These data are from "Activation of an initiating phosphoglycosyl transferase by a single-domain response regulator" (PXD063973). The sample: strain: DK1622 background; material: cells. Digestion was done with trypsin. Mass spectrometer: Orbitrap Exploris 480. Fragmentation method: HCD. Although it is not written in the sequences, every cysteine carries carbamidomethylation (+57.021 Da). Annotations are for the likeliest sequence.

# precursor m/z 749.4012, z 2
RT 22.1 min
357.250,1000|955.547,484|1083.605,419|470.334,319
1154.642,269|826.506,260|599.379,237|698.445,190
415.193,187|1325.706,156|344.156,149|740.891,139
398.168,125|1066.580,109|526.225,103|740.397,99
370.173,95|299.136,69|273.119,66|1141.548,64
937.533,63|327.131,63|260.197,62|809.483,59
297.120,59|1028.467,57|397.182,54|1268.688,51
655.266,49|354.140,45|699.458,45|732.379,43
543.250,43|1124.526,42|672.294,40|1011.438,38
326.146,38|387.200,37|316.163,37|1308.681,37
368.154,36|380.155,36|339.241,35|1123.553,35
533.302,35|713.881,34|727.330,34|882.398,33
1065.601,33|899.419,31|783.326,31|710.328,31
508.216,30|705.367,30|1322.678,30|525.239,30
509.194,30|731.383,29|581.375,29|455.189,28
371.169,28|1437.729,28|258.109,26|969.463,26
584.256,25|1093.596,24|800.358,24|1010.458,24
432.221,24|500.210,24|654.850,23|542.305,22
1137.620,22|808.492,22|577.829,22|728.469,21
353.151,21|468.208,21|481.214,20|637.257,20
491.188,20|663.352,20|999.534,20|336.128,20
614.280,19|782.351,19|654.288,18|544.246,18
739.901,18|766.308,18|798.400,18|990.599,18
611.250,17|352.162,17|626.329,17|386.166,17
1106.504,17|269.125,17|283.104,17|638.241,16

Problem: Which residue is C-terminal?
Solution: K, that is, lysine.

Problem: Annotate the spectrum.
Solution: y2+ = 260.197, y3+ = 357.250, y4+ = 470.334, y5+ = 599.379, y6+ = 698.445, y7+ = 826.506, y8+ = 955.547, y9+ = 1083.605, y9++ = 542.305, y10+ = 1154.642, y10++ = 577.829, y11+ = 1268.688, y12+ = 1325.706, y12++ = 663.352, y13++ = 713.881, b4+ = 344.156, b5+ = 415.193, b6+ = 543.250, b7+ = 672.294, b8+ = 800.358, b9+ = 899.419, b10+ = 1028.467, b11+ = 1141.548, y3-H2O+ = 339.241, y7-H2O+ = 808.492, y7-NH3+ = 809.483, y8-H2O+ = 937.533, y9-H2O+ = 1065.601, y9-NH3+ = 1066.580, y9-H2O++ = 533.302, y10-NH3+ = 1137.620, y11-NH3++ = 626.329, y12-NH3+ = 1308.681, y12-NH3++ = 654.850, y13-NH3++ = 705.367, b4-H2O+ = 326.146, b4-NH3+ = 327.131, b5-H2O+ = 397.182, b5-NH3+ = 398.168, b6-H2O+ = 525.239, b6-NH3+ = 526.225, b7-H2O+ = 654.288, b7-NH3+ = 655.266, b8-H2O+ = 782.351, b8-NH3+ = 783.326, b9-NH3+ = 882.398, b10-H2O+ = 1010.458, b10-NH3+ = 1011.438, b11-NH3+ = 1124.526, a4+ = 316.163, a5+ = 387.200, prec-H2O++ = 740.397, prec-NH3++ = 740.891, internal QE = 258.109, internal TGN = 273.119, internal QEQ-H2O = 368.154, internal GNAQ = 371.169, internal QEQ = 386.166

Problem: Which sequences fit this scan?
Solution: ATGNAQEQVELPLK
Probability: 99%

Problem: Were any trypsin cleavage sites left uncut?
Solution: Missed cleavages: none.